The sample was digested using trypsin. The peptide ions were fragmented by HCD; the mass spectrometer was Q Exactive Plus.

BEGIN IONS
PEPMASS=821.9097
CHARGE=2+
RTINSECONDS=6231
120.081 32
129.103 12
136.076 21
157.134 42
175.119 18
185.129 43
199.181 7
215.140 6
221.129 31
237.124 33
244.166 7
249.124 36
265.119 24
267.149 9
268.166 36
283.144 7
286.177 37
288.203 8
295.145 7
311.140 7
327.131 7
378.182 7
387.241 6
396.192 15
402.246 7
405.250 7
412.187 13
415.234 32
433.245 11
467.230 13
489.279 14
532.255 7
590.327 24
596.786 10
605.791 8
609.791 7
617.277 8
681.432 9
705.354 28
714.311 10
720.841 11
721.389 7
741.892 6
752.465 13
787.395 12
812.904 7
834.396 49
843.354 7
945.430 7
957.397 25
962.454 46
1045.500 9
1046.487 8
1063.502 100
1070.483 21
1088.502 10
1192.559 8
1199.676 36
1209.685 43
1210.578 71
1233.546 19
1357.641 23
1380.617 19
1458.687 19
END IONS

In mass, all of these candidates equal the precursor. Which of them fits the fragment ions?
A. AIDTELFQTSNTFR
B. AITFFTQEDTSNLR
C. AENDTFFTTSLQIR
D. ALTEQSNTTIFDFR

B; AITFFTQEDTSNLR. The matched b and y ions number 3 for A, 17 for B, 2 for C and 5 for D.

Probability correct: 0.99
What each peak is: y1+ (175.119); y2+ (288.203); y3+ (402.246); y4+ (489.279); y5+ (590.327); y6+ (705.354); y7+ (834.396); y8+ (962.454); y9+ (1063.502); y9++ (532.255); y10+ (1210.578); y10++ (605.791); y11+ (1357.641); y12+ (1458.687); b2+ (185.129); b3+ (286.177); b4+ (433.245); y8-NH3+ (945.430); y9-H2O+ (1045.500); y10-H2O+ (1192.559); y10-H2O++ (596.786); y12-H2O++ (720.841); b3-H2O+ (268.166); b4-H2O+ (415.234); a2+ (157.134); a4+ (405.250); precursor-H2O++ (812.904); internal-IT (215.140); internal-TF-CO (221.129); internal-TF (249.124); internal-FF-CO (267.149); internal-FF (295.145); internal-TFF-H2O (378.182); internal-TFF (396.192); immonium F (120.081)